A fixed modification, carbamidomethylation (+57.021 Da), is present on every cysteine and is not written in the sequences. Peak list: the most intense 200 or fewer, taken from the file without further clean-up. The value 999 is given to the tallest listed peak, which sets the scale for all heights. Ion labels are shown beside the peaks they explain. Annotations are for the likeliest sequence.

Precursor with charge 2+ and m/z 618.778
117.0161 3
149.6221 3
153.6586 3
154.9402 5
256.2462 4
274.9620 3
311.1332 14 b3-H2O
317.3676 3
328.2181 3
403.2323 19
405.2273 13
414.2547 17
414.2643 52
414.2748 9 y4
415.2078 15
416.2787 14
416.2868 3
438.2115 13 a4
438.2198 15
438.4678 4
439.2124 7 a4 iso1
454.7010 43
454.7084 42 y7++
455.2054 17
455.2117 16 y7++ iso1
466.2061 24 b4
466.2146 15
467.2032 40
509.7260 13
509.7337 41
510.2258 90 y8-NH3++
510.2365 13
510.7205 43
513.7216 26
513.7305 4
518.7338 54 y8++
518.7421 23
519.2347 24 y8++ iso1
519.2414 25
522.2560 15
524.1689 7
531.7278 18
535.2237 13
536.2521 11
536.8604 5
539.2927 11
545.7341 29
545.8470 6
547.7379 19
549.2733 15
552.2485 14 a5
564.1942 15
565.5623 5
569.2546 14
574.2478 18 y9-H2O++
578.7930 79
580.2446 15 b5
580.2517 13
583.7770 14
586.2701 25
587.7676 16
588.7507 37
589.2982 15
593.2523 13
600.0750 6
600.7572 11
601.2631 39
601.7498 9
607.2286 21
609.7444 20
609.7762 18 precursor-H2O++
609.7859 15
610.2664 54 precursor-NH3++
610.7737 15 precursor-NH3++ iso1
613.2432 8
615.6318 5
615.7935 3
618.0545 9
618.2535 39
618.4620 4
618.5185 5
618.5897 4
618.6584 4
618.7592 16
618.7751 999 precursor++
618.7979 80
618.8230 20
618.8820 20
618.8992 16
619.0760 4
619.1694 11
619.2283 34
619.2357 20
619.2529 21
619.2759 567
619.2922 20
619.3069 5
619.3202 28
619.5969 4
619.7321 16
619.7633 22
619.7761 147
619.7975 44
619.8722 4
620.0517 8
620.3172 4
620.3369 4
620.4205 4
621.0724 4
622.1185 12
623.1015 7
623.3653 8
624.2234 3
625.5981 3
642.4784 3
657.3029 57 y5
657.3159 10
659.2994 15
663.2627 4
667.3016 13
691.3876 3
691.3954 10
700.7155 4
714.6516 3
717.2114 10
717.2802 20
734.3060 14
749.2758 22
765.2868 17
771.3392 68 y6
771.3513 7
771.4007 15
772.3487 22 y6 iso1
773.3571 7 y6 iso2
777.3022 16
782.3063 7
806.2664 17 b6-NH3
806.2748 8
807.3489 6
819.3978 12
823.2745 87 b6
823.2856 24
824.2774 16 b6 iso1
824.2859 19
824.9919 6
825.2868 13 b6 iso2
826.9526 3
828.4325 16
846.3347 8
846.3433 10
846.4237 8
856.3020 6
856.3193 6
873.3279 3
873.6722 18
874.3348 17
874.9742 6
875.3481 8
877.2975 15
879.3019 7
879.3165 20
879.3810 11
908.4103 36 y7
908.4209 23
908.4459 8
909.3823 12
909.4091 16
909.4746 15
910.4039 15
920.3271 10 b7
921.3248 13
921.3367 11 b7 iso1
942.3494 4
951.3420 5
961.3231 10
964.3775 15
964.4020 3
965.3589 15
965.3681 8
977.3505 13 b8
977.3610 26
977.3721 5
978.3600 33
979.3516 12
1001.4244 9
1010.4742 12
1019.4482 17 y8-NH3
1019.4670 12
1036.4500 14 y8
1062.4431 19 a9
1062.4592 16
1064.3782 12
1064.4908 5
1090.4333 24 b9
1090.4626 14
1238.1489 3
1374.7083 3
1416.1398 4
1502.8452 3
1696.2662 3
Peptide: AEQHNY(ph)PGIK
Conf.: 0.99
Lower-ranked matches: none found
Modified residues: phosphorylation on Y6
Chemical formula: C51H78N15O19P
Matched intensity: 38%
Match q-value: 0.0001
Taxon: Homo sapiens
Observed mass: 1235.541 Da
Residues whose order the peaks leave open: A1-E2

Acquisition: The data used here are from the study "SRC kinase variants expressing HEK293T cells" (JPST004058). Sample origin: Homo sapiens. Sample details: strain: HEK293T; material: cell lysate; extract: TiO2 phosphopeptide enrichment. Cleaved with trypsin.